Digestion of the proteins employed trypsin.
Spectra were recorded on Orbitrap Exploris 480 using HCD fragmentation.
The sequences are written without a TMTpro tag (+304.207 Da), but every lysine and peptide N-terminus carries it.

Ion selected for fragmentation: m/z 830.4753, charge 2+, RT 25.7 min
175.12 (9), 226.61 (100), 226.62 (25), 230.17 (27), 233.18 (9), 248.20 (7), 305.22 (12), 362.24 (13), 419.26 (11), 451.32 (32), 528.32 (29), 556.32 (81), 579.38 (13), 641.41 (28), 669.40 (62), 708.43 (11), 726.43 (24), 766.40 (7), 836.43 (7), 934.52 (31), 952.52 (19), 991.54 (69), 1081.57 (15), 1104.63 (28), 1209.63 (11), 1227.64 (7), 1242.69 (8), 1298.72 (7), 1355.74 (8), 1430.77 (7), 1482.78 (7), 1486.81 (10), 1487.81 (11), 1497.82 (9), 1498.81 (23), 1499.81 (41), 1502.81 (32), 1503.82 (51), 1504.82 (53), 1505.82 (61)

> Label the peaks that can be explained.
{"b3": 556.32, "y6": 991.54, "b4": 669.40, "y1": 451.32, "y5": 934.52, "a3": 528.32, "y7": 1104.63, "a4": 641.41, "b5": 726.43, "b7": 952.52, "b8": 1081.57, "b1": 362.24, "y2": 579.38, "cleaved tag": 305.22, "y3": 708.43, "b2": 419.26, "b9": 1209.63, "y9": 1298.72}

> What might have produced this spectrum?
GGHIGPEEQK, probability 99%